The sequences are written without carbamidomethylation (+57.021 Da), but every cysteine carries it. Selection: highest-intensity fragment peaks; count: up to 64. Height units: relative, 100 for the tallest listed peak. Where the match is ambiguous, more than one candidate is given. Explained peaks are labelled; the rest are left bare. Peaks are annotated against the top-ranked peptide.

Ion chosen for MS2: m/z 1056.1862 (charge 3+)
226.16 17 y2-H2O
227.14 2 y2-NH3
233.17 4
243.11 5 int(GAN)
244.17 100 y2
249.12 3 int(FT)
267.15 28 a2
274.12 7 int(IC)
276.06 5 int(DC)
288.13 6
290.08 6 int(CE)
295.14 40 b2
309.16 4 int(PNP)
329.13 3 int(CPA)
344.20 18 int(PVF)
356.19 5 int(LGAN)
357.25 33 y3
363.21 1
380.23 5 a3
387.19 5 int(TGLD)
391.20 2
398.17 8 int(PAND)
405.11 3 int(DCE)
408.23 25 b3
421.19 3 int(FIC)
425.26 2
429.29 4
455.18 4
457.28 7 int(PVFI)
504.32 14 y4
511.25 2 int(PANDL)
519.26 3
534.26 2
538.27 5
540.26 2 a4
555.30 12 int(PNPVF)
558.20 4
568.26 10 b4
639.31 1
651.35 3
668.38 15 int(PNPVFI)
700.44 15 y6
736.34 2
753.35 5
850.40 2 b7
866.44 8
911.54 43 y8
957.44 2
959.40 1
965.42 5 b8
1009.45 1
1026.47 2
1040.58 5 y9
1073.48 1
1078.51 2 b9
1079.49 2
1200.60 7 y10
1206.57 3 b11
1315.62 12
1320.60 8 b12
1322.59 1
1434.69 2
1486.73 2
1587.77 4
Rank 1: FFICPANDLGANIFTGLDCEPNPVFIPK
Match confidence: 99%
PTMs: only the fixed ones | From protein: Phosphatidate cytidylyltransferase (SMACR_07265, A0A8S8ZM23) | Organism: Sordaria macrospora

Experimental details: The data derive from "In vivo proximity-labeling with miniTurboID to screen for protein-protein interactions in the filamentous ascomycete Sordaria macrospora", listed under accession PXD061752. Species sampled: Sordaria macrospora. Digest: trypsin. Mass spectrometer used: Q Exactive HF. The software merged each recognised isotope cluster into one peak at charge 1.